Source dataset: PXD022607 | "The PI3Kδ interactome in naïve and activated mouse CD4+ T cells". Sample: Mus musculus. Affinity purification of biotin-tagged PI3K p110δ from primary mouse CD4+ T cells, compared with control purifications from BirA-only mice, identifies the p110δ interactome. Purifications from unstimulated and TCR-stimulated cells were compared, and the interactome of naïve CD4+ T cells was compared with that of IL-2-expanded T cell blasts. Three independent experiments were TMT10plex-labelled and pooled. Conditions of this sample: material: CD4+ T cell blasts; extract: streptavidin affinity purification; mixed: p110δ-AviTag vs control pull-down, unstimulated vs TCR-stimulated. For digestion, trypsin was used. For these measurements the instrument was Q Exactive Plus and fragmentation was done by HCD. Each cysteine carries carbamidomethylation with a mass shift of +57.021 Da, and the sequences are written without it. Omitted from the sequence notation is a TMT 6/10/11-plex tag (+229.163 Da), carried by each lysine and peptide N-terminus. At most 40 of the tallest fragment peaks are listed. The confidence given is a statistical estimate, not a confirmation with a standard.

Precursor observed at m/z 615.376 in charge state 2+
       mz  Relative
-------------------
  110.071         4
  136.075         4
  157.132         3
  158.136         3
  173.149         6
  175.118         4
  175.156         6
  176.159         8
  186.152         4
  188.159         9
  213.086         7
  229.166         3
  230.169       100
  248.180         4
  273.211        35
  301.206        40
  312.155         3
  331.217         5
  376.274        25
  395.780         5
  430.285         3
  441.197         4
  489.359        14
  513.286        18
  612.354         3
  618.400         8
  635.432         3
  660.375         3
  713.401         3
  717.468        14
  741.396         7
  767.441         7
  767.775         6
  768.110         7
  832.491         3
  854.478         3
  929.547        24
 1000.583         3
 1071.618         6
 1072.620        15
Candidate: APDVELK 99%
Modified residues: only the fixed ones; Theoretical neutral mass: 1228.7433 Da; Explained intensity: 73%; Bond coverage: 6 of 6; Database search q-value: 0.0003; Protein match: Deoxynucleoside triphosphate triphosphohydrolase SAMHD1 (Samhd1, Q60710); Position in protein: 530-536; Order not shown by the fragments: none
Explained peaks: y1 376.274 | y2 489.359 | y3 618.400 | y4 717.468 | y5 832.491 | y6 929.547 | b1 301.206 | b3 513.286 | b4 612.354 | b5 741.396 | b6 854.478 | a1 273.211 | a5 713.401 | int PD 213.086 | int PDV 312.155 | int PDVE 441.197 | cleaved tag 230.169